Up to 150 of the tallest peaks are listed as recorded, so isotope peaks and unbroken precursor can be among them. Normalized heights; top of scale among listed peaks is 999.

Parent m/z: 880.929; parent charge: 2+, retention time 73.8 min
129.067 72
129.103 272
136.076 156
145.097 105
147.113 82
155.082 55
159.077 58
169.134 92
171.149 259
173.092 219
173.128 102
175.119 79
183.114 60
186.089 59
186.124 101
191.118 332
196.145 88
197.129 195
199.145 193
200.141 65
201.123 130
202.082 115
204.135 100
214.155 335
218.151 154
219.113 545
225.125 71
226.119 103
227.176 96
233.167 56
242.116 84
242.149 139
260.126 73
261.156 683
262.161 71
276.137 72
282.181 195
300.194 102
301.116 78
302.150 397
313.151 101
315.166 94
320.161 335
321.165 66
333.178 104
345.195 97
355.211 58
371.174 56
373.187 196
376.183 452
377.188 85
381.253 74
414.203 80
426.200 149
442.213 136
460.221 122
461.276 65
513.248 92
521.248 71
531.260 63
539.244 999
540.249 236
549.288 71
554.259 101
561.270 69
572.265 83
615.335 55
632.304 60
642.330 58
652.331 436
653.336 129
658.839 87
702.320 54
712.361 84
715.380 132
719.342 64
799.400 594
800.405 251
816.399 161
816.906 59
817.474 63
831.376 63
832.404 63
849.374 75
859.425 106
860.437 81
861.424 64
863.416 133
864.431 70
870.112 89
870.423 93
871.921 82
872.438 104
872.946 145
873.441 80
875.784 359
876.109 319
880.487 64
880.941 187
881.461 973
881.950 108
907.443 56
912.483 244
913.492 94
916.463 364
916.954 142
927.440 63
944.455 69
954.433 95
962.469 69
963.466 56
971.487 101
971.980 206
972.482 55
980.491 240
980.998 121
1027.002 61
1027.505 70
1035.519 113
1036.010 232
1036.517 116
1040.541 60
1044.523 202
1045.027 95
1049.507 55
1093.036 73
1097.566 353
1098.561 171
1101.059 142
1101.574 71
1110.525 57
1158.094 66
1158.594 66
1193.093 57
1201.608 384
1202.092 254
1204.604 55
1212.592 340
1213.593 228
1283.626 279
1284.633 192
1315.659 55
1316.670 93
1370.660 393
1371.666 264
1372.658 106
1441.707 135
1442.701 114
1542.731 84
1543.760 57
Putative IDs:
* FATASADGQIFIYD[Carbamidomethyl]GK: 70%
Precursor neutral mass: 1759.843 Da
Marked peaks:
129.103: y(1)-H2O
136.076: immonium Y
145.097: int AT-CO
147.113: y(1)
155.082: int AT-H2O
159.077: int AS
173.092: int AT
186.089: int GQ
186.124: y(2)-H2O
191.118: a(2)
204.135: y(2)
214.155: int QI-CO
219.113: b(2)
242.149: int QI
260.126: int TAS
301.116: int DGQ
302.150: b(3)-H2O
320.161: b(3)
321.165: b(3) iso1
373.187: b(4)-H2O
376.183: y(3)
377.188: y(3) iso1
460.221: b(5)-H2O
531.260: b(6)-H2O
539.244: y(4)
540.249: y(4) iso1
549.288: y(9)++
652.331: y(5)
653.336: y(5) iso1
799.400: y(6)
800.405: y(6) iso1
849.374: b(9)
871.921: parent-H2O++
912.483: y(7)
913.492: y(7) iso1
944.455: b(10)-H2O
1040.541: y(8)
1097.566: y(9)
1098.561: y(9) iso1
1204.604: b(12)-H2O
1212.592: y(10)
1213.593: y(10) iso1
1283.626: y(11)
1284.633: y(11) iso1
1370.660: y(12)
1371.666: y(12) iso1
1372.658: y(12) iso2
1441.707: y(13)
1442.701: y(13) iso1

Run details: This one is from Mus musculus. Experimental condition: strain: C57BL/6; material: jejunum enterocytes. Peptides were generated by digestion with trypsin. Fragmentation mode: HCD.